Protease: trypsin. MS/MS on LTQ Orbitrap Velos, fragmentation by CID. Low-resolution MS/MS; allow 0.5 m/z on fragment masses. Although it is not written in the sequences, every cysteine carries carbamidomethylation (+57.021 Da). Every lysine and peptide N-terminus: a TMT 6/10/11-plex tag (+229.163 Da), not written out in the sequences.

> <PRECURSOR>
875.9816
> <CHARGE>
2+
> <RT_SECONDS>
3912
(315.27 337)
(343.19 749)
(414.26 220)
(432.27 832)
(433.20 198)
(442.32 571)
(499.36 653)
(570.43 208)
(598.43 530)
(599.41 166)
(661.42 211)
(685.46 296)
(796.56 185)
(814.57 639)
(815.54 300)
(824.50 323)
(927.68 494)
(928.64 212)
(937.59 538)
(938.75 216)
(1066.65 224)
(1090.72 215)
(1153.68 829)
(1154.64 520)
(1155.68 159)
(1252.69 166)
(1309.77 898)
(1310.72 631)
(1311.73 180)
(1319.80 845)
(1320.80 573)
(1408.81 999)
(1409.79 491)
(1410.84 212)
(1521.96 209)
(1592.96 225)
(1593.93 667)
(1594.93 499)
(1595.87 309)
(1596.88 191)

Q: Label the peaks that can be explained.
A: 432.27 y4+; 661.42 y6+; 824.50 y7+; 937.59 y8+; 1066.65 y9+; 1153.68 y10+; 1252.69 y11+; 1309.77 y12+; 1408.81 y13+; 442.32 b2+; 499.36 b3+; 598.43 b4+; 685.46 b5+; 814.57 b6+; 927.68 b7+; 1090.72 b8+; 1319.80 b10+; 796.56 b6-H2O+; 315.27 a1+; 570.43 a4+; 414.26 y4-H2O+ or a2+; 433.20 y4+ M+1; 599.41 b4+ M+1; 815.54 b6+ M+1; 928.64 b7+ M+1; 938.75 y8+ M+1; 1154.64 y10+ M+1; 1310.72 y12+ M+1; 1320.80 b10+ M+1; 1409.79 y13+ M+1

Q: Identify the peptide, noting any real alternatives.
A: LVGVSELYNDVASR, probability 0.99

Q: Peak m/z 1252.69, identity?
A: m/z 1252.69 corresponds to y11+, i.e. the last 11 residues (VSELYNDVASR), charge 1+.

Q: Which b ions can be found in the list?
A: b2, b3, b4, b5, b6, b7, b8 and b10.

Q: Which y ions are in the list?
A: y4, y6, y7, y8, y9, y10, y11, y12 and y13.